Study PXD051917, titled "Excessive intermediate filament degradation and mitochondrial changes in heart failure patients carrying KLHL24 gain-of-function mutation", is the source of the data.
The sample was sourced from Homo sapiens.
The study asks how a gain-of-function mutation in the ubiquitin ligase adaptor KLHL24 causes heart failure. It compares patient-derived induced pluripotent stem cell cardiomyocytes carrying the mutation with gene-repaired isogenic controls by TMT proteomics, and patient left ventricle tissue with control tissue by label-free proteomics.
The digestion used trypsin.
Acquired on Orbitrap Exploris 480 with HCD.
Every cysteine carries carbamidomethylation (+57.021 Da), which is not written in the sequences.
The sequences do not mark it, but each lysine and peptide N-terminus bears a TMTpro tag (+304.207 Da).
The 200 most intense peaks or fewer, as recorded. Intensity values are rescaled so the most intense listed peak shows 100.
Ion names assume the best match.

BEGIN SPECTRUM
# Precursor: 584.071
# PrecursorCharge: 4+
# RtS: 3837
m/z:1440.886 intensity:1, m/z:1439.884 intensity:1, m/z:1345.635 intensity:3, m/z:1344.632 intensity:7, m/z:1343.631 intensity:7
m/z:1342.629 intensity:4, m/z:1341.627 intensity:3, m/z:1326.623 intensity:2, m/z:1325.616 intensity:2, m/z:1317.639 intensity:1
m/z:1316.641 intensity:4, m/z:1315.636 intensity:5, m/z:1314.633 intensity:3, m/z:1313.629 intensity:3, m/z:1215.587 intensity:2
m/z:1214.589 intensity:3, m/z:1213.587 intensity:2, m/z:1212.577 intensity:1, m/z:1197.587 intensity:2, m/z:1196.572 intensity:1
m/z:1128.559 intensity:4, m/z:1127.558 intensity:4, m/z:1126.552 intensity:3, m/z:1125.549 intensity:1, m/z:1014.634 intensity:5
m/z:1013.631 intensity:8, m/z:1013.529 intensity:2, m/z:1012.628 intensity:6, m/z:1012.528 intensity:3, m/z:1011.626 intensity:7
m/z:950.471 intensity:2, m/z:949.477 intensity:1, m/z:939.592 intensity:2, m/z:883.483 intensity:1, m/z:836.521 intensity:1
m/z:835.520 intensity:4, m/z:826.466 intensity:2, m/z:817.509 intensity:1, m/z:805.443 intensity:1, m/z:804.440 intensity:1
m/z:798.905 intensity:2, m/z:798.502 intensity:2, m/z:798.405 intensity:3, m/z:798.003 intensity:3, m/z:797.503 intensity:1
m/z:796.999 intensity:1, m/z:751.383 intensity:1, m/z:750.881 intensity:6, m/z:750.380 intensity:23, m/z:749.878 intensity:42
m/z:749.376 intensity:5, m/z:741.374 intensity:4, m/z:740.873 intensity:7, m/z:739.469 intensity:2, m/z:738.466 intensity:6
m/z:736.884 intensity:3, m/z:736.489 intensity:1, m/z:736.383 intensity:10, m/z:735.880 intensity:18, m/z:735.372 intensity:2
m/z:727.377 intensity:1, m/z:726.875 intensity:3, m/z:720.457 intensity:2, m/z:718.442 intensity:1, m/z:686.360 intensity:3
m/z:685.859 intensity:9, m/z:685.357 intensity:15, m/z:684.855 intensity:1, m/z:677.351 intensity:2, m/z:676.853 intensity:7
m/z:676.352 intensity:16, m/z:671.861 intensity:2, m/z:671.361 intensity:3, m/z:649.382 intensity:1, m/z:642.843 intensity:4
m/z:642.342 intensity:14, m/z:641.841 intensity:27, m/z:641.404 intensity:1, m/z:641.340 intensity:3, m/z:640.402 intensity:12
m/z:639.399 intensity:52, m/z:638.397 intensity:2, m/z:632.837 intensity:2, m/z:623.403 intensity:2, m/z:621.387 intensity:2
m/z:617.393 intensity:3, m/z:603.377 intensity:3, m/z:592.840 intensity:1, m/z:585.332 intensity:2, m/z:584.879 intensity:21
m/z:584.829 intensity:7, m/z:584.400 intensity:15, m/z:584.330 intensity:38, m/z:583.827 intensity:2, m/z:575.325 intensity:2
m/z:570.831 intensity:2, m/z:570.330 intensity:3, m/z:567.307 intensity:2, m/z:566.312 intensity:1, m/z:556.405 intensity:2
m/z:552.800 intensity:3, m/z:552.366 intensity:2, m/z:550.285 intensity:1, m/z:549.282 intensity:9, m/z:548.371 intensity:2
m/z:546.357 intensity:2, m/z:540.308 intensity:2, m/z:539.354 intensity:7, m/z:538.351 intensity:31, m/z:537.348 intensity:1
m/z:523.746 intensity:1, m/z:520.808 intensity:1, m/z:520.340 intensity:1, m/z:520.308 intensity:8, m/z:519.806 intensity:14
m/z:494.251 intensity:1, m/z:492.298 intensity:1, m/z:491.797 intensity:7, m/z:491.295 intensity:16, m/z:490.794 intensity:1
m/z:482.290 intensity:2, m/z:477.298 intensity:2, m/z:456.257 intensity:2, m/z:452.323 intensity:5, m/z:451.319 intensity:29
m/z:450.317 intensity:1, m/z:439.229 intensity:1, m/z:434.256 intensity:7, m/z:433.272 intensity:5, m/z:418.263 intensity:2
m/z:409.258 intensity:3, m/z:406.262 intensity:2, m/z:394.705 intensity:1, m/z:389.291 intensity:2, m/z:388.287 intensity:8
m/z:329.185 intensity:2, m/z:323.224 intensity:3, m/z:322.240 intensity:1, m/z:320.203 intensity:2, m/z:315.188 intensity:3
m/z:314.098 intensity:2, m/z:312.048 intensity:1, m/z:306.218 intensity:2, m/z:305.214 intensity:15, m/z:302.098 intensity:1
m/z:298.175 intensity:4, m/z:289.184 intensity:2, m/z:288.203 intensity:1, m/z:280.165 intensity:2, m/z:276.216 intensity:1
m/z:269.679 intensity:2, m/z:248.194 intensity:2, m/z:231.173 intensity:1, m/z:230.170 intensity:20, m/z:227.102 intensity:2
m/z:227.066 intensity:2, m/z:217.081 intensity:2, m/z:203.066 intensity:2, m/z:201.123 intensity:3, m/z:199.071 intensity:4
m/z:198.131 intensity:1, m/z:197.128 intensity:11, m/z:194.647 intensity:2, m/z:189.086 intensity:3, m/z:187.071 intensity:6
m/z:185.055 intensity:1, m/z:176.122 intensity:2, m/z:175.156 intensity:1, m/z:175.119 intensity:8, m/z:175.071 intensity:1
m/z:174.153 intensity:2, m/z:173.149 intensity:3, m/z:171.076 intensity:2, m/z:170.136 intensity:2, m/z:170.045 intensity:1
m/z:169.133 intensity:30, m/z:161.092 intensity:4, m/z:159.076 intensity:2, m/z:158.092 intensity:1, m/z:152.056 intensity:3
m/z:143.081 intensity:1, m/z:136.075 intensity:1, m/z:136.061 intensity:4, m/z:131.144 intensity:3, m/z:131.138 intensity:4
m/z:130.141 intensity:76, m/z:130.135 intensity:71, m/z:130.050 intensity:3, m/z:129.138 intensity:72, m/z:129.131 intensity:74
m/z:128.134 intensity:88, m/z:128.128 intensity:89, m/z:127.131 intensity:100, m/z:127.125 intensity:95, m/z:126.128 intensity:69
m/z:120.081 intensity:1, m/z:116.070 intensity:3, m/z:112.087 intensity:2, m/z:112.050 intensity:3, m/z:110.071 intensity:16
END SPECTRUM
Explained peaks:
- 451.319: y1+ +K
- 538.351: y2+ +S
- 269.679: y2++
- 639.399: y3+ +T
- 320.203: y3++
- 738.466: y4+ +V
- 835.520: y5+ +P
- 418.263: y5++
- 434.256: b1+ +E
- 549.282: b2+ +D
- 491.295: b3++ +K
- 519.806: b4++ +G
- 641.841: b6++ +ED
- 685.357: b7++ +S
- 749.878: b8++ +E
- 798.405: b9++ +P
- 520.340: y2-H2O+
- 621.387: y3-H2O+
- 720.457: y4-H2O+
- 817.509: y5-H2O+
- 409.258: y5-H2O++
- 482.290: b3-H2O++
- 575.325: b5-H2O++
- 632.837: b6-H2O++
- 676.352: b7-H2O++
- 740.873: b8-H2O++
- 406.262: a1+
- 159.076: GE-CO internal
- 161.092: TS-CO internal
- 169.133: PV-CO internal
- 171.076: TS-H2O internal
- 175.071: DS-CO internal
- 185.055: DS-H2O internal
- 187.071: GE internal
- 189.086: TS internal
- 197.128: PV internal
- 199.071: SE-H2O internal
- 201.123: VT internal
- 203.066: DS internal
- 217.081: SE internal
- 227.102: EP internal
- 280.165: PVT-H2O internal
- 298.175: PVT internal
- 302.098: GED internal
- 305.214: intact tag
- 126.128: reporter ion
- 127.125: reporter ion
- 127.131: reporter ion
- 128.128: reporter ion
- 128.134: reporter ion
- 129.131: reporter ion
- 129.138: reporter ion
- 130.135: reporter ion
- 130.141: reporter ion
- 131.138: reporter ion
- 131.144: reporter ion
- 170.136: PV-CO internal 13C
- 198.131: PV internal 13C
- 306.218: intact tag 13C
- 452.323: y1+ 13C
- 491.797: b3++ 13C
- 492.298: b3++ 13C2
- 520.308: b4++ 13C
- 520.808: b4++ 13C2
- 539.354: y2+ 13C
- 550.285: b2+ 13C
- 640.402: y3+ 13C
- 641.404: y3+ 13C2
- 642.342: b6++ 13C
- 642.843: b6++ 13C2
- 676.853: b7-H2O++ 13C
- 677.351: b7-H2O++ 13C2
- 685.859: b7++ 13C
- 686.360: b7++ 13C2
- 739.469: y4+ 13C
- 741.374: b8-H2O++ 13C
- 750.380: b8++ 13C
- 750.881: b8++ 13C2
- 751.383: b8++ 13C3
- 798.905: b9++ 13C
- 836.521: y5+ 13C
Interpretation: EDKGEDSEPVTSK
Probability: 99%
Modifications: only the fixed ones
Elemental formula: C81[13C]21H168N18[15N]6O36
Theoretical neutral mass: 2332.2580 Da
Cleavages seen: 11 of 12
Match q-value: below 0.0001
From protein: Protein enabled homolog (ENAH, Q8N8S7)
Residues: 471-483
Organism: Homo sapiens
Neutral mass: 2332.255 Da
Residues the ladder does not order: E5-D6